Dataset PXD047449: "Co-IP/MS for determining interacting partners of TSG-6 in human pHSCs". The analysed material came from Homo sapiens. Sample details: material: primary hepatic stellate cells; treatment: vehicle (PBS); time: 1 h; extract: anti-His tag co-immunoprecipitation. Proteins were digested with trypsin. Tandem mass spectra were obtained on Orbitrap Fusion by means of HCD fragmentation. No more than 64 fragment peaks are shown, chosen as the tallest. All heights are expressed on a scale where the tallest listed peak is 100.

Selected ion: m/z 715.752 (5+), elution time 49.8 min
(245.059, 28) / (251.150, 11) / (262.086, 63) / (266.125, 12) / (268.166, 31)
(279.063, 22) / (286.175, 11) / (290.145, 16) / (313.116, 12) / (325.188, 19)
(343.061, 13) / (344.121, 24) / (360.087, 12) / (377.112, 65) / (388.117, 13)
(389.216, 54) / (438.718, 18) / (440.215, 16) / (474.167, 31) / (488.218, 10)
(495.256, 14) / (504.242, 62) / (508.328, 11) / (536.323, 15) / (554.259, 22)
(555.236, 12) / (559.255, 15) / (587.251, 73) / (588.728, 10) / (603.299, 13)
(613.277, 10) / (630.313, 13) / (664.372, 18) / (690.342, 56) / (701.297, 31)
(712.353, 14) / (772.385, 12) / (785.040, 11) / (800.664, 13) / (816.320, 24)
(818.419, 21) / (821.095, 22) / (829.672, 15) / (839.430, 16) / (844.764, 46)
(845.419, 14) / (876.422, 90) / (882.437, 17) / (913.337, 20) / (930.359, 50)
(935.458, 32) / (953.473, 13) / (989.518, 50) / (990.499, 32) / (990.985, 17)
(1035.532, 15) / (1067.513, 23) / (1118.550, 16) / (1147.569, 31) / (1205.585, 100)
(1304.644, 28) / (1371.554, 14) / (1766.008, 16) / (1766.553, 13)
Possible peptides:
1) NM[Oxidation]DPLNDNIATLLHQSSDKFVSELWK[Carboxymethyl]DVDR, probability 75%
Interpreted peaks:
  290.145 y2 +DR
  389.216 y3 +V
  504.242 y4 +D
  690.342 y5 +K[Carboxymethyl]
  876.422 y6 +W
  438.718 y6++
  989.518 y7 +L
  495.256 y7++
  1118.550 y8 +E
  1205.585 y9 +S
  603.299 y9++
  1304.644 y10 +V
  1067.513 y17++
  821.095 y20+++ +TLL
  844.764 y21+++ +A
  262.086 b2 +NM[Oxidation]
  377.112 b3 +D
  474.167 b4 +P
  587.251 b5 +L
  701.297 b6 +N
  816.320 b7 +D
  930.359 b8 +N
  882.437 y14-H2O++
  245.059 b2-NH3
  313.116 b3-CH4SO
  360.087 b3-NH3
  913.337 b8-NH3
  559.255 a5
  712.353 precursor-NH3^5
  251.150 int. LH
  266.125 int. HQ
  268.166 int. IAT-H2O
  286.175 int. IAT
  325.188 int. PLN
  344.121 int. NDN
  440.215 int. DPLN
  488.218 int. WK[Carboxymethyl]D
  554.259 int. PLNDN